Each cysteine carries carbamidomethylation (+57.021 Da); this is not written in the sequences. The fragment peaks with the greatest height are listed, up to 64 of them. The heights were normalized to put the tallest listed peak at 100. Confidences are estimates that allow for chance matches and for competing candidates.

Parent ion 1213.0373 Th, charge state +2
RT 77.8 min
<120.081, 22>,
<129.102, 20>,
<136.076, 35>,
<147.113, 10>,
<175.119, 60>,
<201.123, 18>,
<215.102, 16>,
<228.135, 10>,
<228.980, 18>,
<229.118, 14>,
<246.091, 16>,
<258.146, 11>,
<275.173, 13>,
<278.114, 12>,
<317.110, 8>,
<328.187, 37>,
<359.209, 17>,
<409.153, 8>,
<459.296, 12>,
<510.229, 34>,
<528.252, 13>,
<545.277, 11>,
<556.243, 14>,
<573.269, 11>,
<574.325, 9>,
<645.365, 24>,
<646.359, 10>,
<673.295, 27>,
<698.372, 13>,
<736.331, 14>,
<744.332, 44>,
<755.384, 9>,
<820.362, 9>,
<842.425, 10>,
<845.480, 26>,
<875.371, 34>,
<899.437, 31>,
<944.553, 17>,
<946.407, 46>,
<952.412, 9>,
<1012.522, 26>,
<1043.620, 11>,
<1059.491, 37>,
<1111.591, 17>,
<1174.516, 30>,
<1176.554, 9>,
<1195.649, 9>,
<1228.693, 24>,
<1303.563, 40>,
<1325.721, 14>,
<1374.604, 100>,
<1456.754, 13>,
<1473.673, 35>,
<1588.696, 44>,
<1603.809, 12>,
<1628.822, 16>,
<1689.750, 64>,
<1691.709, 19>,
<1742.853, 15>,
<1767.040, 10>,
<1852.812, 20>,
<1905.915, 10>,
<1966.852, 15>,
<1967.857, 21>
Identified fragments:
| m/z | ion |
|---|---|
| 175.119 | y1 |
| 510.229 | y4 |
| 673.295 | y5 |
| 744.332 | y6 |
| 875.371 | y7 |
| 946.407 | y8 |
| 1059.491 | y9 |
| 1174.516 | y10 |
| 1303.563 | y11 |
| 1374.604 | y12 |
| 1473.673 | y13 |
| 1588.696 | y14 |
| 1689.750 | y15 |
| 1852.812 | y16 |
| 1966.852 | y17 |
| 215.102 | b2 |
| 328.187 | b3 |
| 573.269 | b5 |
| 736.331 | b6 |
| 952.412 | b8 |
| 556.243 | b5-NH3 |
| 820.362 | b7-NH3 |
| 545.277 | a5 |
| 201.123 | internal DI-CO |
| 229.118 | internal DI |
| 246.091 | internal MN |
| 278.114 | internal NY |
| 409.153 | internal MNY |
| 136.076 | imm Y |
| 1967.857 | y17 13C |
Possible sequences:
1. VDIMNYTDVAEDIAMAYGYDR	very strong, 99%
Modifications: none
Chemical formula: C105H157N25O37S2
Mass error: -0.5 ppm
Bonds covered: 17 of 20
Measured neutral mass: 2424.060 Da

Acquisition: Sample conditions: organism: Metallosphaera javensis; material: whole cells; treatment: none (host monoculture). Proteins were proteolysed with trypsin. MS/MS on Orbitrap Exploris 480, fragmentation by HCD.